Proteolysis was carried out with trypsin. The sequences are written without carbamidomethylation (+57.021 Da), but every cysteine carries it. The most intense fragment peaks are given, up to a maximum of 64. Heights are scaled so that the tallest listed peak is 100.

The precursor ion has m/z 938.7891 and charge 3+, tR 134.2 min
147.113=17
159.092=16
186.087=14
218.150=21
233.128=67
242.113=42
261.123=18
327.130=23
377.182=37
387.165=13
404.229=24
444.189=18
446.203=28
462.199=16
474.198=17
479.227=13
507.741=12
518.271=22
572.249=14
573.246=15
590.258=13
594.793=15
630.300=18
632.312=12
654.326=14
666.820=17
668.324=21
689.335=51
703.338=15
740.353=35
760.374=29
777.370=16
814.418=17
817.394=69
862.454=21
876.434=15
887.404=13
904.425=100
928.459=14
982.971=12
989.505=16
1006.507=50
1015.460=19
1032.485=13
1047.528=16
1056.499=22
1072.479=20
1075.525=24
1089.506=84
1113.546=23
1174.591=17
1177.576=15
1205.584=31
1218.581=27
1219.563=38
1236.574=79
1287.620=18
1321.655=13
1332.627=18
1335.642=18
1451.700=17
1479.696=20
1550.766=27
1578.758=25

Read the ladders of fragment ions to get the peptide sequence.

Precursor record: m/z 938.7891 | charge 3+ | neutral mass 2813.345 Da.

y series from the C-terminal end, starting value H2O + H+ (19.018):
y1 147.113: +128.095 = K
y2 218.150: +71.037 = A
y3 404.229: +186.079 = W
y4 518.271: +114.042 = N
y5 632.312: +114.041 = N
y6 689.335: +57.023 = G
y7 760.374: +71.039 = A
y8 817.394: +57.020 = G
y9 904.425: +87.031 = S
y10 1032.485: +128.060 = Q
y11 1089.506: +57.021 = G
y12 1236.574: +147.068 = F
y13 1335.642: +99.068 = V
Taking the last y ion from MH+ leaves 1478.71 = a stretch that the mass alone does not identify

Series: b; read from: N-terminus; start: a proton (1.007):
b(n) 242.113: +241.106 = a stretch that the mass alone does not identify
b(n) 462.199: +220.086 = a gap that may be G + Y (this step gives no order)
b(n) 590.258: +128.059 = Q
b(n) 703.338: +113.080 = L/I
b(n) 1006.507: +303.169 = a gap that may be F + R (this step gives no order)
b(n) 1218.581: +212.074 = a gap that may be D + P (this step gives no order)
b(n) 1332.627: +114.046 = N
b(n) 1479.696: +147.069 = F
b(n) 1578.758: +99.062 = V

From these steps alone: [gap 241.106][gap 220.086]QL[gap 303.169][gap 212.074]NFVFGQSGAGNNWAK. L is written for L/I.

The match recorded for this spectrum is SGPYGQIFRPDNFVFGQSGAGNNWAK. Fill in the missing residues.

The gap of 241.106 is SGP, calculated 241.106.
The gap of 220.086 is YG, calculated 220.085.
The gap of 303.169 is FR, calculated 303.170.
The gap of 212.074 is PD, calculated 212.080.
Calculated mass 2813.331 Da; observed 2813.345 Da.

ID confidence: firm, 99%
Assigned peaks: y1 (147.113), W immonium (159.092), internal GQ (186.087), y2 (218.150), internal PY-CO (233.128), b3 (242.113), internal PY (261.123), internal PDN (327.130), b4-H2O (387.165), y3 (404.229), b5-H2O (444.189), internal PYGQ (446.203), b5 (462.199), internal PDNF (474.198), y10-H2O²⁺ (507.741), y4 (518.271), b6-H2O (572.249), b6 (590.258), y5 (632.312), b12²⁺ (666.820), y13²⁺ (668.324), y6 (689.335), b7 (703.338), b13²⁺ (740.353), y7 (760.374), y8 (817.394), y9-NH3 (887.404), y9 (904.425), y18²⁺ (982.971), b9 (1006.507), y10-NH3 (1015.460), y10 (1032.485), y19²⁺ (1056.499), y11-NH3 (1072.479), y11 (1089.506), y22²⁺ (1205.584), b11 (1218.581), y12 (1236.574), b12 (1332.627), y13 (1335.642), a13 (1451.700), b13 (1479.696), a14 (1550.766), b14 (1578.758)